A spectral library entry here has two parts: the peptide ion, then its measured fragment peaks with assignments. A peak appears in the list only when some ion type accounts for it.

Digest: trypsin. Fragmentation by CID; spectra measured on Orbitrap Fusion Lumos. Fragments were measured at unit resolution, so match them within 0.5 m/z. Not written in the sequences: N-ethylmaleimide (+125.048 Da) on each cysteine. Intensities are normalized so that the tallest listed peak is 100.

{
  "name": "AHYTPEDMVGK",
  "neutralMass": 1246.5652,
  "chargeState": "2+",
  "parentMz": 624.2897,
  "masses": [204.12, 209.20, 303.23, 354.06, 372.10, 434.18, 455.15, 473.04, 473.89, 549.29, 588.50, 615.16, 699.13, 775.12, 776.09, 876.26, 877.29, 1039.43, 1044.33, 1101.42],
  "heights": [2.65, 28.10, 2.67, 5.27, 28.72, 8.88, 2.89, 23.38, 3.15, 6.07, 17.98, 42.62, 3.09, 46.31, 2.73, 52.09, 2.33, 100.00, 7.99, 5.24],
  "assignment": ["y(2)", "b(2)", "y(3)", "b(3)-H2O", "b(3)", "y(4)", "b(4)-H2O", "b(4)", "b(4) isotope", "y(5)", "y(10)²⁺", "p-H2O²⁺", "b(6)", "y(7)", "y(7) isotope", "y(8)", "y(8) isotope", "y(9)", "b(9)", "b(10)"]
}
ID confidence: 0.99

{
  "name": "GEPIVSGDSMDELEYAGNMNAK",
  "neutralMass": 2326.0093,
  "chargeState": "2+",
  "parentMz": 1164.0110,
  "masses": [397.13, 462.93, 496.14, 634.04, 705.11, 868.10, 997.28, 1061.91, 1070.81, 1088.35, 1092.47, 1110.35, 1111.35, 1217.42, 1239.42, 1330.52, 1354.42, 1441.50, 1459.48, 1460.40, 1485.49, 1554.64, 1572.61, 1604.60, 1622.78, 1687.49, 1693.63, 1744.62, 1750.63, 1831.78, 1846.62, 1864.63, 1930.61, 1995.71],
  "heights": [2.96, 2.91, 7.30, 23.88, 14.77, 46.22, 24.69, 13.61, 100.00, 10.61, 4.33, 23.77, 3.61, 7.34, 12.92, 9.88, 18.95, 6.31, 23.08, 3.98, 5.47, 3.21, 22.24, 3.32, 17.09, 12.71, 22.60, 23.83, 3.19, 51.22, 3.70, 3.83, 15.86, 3.73],
  "assignment": ["b(4)", "y(4)", "b(5)", "y(6)", "y(7)", "y(8)", "y(9)", "y(20)-H2O²⁺", "y(20)²⁺", "b(11)", "y(10)-H2O", "y(10)", "y(10) isotope", "b(12)", "y(11)", "b(13)", "y(12)", "b(14)-H2O", "b(14)", "b(14) isotope", "y(13)", "y(14)-H2O", "y(14)", "b(15)-H2O", "b(15)", "y(15)", "b(16)", "y(16)", "b(17)", "y(17)", "b(18)-H2O", "b(18)", "y(18)", "b(19)"]
}
ID confidence: 0.99